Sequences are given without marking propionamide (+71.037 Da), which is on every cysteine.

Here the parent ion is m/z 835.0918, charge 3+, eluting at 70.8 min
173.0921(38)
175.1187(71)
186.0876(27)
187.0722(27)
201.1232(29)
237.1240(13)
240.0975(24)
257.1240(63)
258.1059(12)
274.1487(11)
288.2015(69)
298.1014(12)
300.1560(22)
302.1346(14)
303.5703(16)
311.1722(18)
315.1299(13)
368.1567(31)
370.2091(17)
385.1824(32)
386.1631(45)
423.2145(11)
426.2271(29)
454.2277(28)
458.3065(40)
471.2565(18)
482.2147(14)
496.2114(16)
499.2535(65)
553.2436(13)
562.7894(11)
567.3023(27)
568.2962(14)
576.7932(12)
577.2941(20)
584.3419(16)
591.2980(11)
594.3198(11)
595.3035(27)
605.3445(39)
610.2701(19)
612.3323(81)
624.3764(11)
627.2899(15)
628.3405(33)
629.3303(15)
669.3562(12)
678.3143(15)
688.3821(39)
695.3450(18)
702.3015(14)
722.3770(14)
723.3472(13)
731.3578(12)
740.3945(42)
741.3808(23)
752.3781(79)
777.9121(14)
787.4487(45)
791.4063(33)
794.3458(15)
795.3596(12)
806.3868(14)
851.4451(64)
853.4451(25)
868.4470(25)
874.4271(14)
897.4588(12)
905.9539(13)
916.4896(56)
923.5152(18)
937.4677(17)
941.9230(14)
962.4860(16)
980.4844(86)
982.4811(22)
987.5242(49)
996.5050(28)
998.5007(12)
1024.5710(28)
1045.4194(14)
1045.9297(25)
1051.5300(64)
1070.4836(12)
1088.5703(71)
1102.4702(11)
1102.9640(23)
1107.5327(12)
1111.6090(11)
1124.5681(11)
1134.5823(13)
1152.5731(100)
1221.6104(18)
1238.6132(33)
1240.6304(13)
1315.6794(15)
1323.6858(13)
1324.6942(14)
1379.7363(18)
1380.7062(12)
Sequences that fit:
#1 AGQELLQQQQGGITAEVM[Oxidation]M[Oxidation]GILR [very high]
Mods: oxidation on M18 and oxidation on M19
Molecular formula: C104H179N31O36S2
Precursor error: -1.4 ppm
Matched intensity: 64%
Backbone bonds with an ion: 18 of 22
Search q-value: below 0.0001
Measured neutral mass: 2502.254 Da
Annotation: 173.09 = int. TA; 175.12 = y1; 186.09 = int. GQ; 240.10 = b3-17; 257.12 = b3; 258.11 = int. QE; 288.20 = y2; 300.16 = int. AEV; 302.13 = int. TAE; 315.13 = int. GQE; 368.16 = b4-18; 370.21 = int. LQQ; 385.18 = int. QQQ; 386.16 = b4; 426.23 = y7(2+); 458.31 = y4; 471.26 = a5; 499.25 = b5; 576.79 = y10(2+); 584.34 = a6; 594.32 = b6-18; 595.30 = b6-17; 605.34 = y5; 612.33 = b6; 688.38 = y6-64; 722.38 = b7-18; 740.39 = b7; 752.38 = y6; 787.45 = y7-64; 851.45 = y7; 868.45 = b8; 916.49 = y8-64; 937.47 = y17-18(2+); 962.49 = y8-18; 980.48 = y8; 987.52 = y9-64; 996.51 = b9; 1051.53 = y9; 1088.57 = y10-64; 1107.53 = b10-17; 1124.57 = b10; 1134.58 = y10-18; 1152.57 = y10; 1238.61 = b12

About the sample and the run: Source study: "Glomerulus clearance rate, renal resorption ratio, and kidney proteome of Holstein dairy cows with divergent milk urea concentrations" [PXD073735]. The origin of the sample is Bos taurus. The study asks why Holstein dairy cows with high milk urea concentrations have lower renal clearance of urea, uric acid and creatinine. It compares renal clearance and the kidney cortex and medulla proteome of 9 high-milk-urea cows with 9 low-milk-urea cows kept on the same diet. Sample conditions: strain: German Holstein; material: kidney cortex and medulla; medium: total mixed ration, 15% crude protein. Proteins were cut into peptides with trypsin. The mass spectrometer was Q Exactive HF.